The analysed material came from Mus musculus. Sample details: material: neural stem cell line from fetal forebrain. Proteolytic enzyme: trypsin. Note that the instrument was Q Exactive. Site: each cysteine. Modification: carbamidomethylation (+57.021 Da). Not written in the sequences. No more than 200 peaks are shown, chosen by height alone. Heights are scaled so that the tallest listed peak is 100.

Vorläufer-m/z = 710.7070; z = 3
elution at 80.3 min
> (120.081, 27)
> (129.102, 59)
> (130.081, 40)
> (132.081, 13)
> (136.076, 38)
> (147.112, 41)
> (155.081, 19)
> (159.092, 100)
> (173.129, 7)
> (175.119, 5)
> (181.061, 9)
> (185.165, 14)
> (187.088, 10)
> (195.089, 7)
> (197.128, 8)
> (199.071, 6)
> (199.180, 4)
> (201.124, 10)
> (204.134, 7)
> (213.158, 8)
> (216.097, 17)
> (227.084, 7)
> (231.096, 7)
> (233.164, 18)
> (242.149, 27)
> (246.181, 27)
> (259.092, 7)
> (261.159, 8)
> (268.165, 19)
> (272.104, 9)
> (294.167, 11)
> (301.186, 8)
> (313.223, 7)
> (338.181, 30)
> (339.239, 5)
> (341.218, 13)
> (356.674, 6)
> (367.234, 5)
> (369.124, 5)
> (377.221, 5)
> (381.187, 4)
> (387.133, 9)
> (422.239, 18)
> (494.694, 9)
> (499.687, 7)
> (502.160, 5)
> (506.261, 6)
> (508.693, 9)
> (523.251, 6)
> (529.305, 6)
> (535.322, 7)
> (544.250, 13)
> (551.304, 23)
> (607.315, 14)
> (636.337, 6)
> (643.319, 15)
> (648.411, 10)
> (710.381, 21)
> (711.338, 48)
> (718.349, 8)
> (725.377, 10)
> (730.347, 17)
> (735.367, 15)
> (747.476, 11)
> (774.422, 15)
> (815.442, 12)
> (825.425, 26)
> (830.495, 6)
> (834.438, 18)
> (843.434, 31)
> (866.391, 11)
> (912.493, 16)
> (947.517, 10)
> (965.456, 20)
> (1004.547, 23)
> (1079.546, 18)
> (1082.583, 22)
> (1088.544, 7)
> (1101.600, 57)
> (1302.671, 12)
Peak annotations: 147.112 (y1 +K), 246.181 (y2 +V), 377.221 (y3 +M), 506.261 (y4 +E), 607.315 (y5 +T), 735.367 (y6 +Q), 834.438 (y7 +V), 947.517 (y8 +L), 1004.547 (y9 +G), 1101.600 (y10 +P), 551.304 (y10++), 195.089 (b2 +HG), 381.187 (b4 +VS), 544.250 (b5 +Y), 643.319 (b6 +V), 730.347 (b7 +S), 843.434 (b8 +L), 129.102 (y1-H2O), 718.349 (y6-NH3), 356.674 (b7-H2O++), 825.425 (b8-H2O), 815.442 (a8), 155.081 (int(PG)), 173.129 (int(SL-CO)), 185.165 (int(LV-CO)), 201.124 (int(SL)), 213.158 (int(LV)), 231.096 (int(TE)), 268.165 (int(PGL)), 341.218 (int(LVQ)), 367.234 (int(PGLV)), 136.076 (imm(Y)), 159.092 (imm(W))
Suggested sequence: HGVSYVSLWPGLVQTEMVK
Match confidence: 0.99
Modifications: none | Molecular formula: C98H152N24O27S | Matched intensity: 53% | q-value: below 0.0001 | Species: Mus musculus | Measured neutral mass: 2129.099 Da